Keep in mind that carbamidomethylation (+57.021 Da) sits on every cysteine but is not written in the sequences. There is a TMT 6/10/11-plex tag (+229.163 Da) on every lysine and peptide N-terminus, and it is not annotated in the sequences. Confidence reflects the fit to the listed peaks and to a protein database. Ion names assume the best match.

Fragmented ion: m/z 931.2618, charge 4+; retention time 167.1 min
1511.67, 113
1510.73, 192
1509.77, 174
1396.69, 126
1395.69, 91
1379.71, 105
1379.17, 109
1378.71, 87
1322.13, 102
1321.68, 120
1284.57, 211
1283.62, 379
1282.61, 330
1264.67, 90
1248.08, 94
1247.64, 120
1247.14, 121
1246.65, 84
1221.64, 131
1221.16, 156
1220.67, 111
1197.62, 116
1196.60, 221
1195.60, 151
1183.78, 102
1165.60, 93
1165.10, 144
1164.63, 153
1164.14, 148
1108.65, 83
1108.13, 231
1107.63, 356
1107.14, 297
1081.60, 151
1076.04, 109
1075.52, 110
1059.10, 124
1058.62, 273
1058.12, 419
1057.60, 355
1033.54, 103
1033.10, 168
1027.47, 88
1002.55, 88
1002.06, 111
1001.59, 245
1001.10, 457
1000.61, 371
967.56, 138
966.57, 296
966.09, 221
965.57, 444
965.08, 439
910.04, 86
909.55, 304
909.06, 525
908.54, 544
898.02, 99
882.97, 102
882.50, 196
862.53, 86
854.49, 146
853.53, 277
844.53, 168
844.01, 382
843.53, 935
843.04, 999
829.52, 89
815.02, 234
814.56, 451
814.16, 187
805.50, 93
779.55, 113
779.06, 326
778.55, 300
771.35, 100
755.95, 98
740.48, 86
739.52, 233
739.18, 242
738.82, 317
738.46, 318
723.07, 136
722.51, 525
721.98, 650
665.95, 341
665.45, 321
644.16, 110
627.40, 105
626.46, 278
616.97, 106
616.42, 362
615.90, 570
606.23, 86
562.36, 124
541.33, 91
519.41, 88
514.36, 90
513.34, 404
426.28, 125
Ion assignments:
| m/z | ion |
|---|---|
| 426.28 | y4 |
| 513.34 | y5 |
| 514.36 | y5 13C |
| 615.90 | b8^2 |
| 626.46 | y6 |
| 627.40 | y6 13C |
| 665.45 | b9^2 |
| 721.98 | b10^2 |
| 778.55 | b11^2 |
| 843.04 | b12^2 |
| 853.53 | y8 |
| 854.49 | y8 13C |
| 908.54 | b13^2 |
| 965.08 | b14^2 |
| 1000.61 | b15^2 |
| 1057.60 | b16^2 |
| 1081.60 | y10 |
| 1107.63 | b17^2 |
| 1164.14 | b18^2 |
| 1195.60 | y11 |
| 1220.67 | b19^2 |
| 1246.65 | y23^2 |
| 1264.67 | y12-H2O or b20^2 |
| 1282.61 | y12 |
| 1378.71 | b22^2 or y13-NH3 |
| 1395.69 | y13 |
| 1509.77 | y14 |
| 1510.73 | y14 13C |
Proposed peptide: SVGEKGVDVIIEMLANVNLSNDLNLLSHGGR
Probability correct: 0.99
Competing matches: none
PTMs: only the fixed ones | Error: -1.5 ppm | Source protein: Zeta-crystallin (CRYZ, O97764) | Taxon: Bos taurus | Precursor neutral mass: 3721.018 Da | Order taken from the database: S1-D8, D22-L23, N24-L25, H28-R31

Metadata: The study covers Homo sapiens and Bos taurus. Experimental condition: material: eye lens; extract: tryptic peptides, high-pH reversed-phase fraction; fraction: 4. Digestion: trypsin. Run on Orbitrap Fusion Lumos, fragmented with CID. Expect fragment mass errors of up to 0.5 m/z.